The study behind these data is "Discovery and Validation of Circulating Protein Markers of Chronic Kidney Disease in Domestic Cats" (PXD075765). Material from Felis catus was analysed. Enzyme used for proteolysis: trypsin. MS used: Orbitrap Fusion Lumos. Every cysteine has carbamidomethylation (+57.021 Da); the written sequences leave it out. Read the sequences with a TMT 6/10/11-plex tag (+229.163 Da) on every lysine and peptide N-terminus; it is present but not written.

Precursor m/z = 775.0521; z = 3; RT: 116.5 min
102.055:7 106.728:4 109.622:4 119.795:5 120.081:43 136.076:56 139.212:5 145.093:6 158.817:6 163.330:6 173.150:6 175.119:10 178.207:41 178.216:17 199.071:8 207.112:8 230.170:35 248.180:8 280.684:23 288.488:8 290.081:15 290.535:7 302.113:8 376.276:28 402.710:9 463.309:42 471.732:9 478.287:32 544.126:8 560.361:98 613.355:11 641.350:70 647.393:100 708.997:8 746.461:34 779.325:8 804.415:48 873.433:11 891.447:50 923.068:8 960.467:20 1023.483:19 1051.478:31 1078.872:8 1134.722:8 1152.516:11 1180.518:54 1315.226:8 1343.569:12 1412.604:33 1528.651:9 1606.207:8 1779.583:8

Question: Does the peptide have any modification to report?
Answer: Modifications to report: none.

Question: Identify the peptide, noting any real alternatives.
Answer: TFYYSCEYSFVSPSK
Estimated probability: 0.99

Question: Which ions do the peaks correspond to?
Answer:
ion	m/z
imm. E	102.055
imm. F	120.081
imm. Y	136.076
tag ion	230.170
y3++	280.684
internal CE	290.081
y1	376.276
y2	463.309
b2	478.287
y3	560.361
a3	613.355
b3	641.350
y4	647.393
y5	746.461
b4	804.415
b5-H2O	873.433
b5	891.447
a6	1023.483
b6	1051.478
b7	1180.518
b9-H2O	1412.604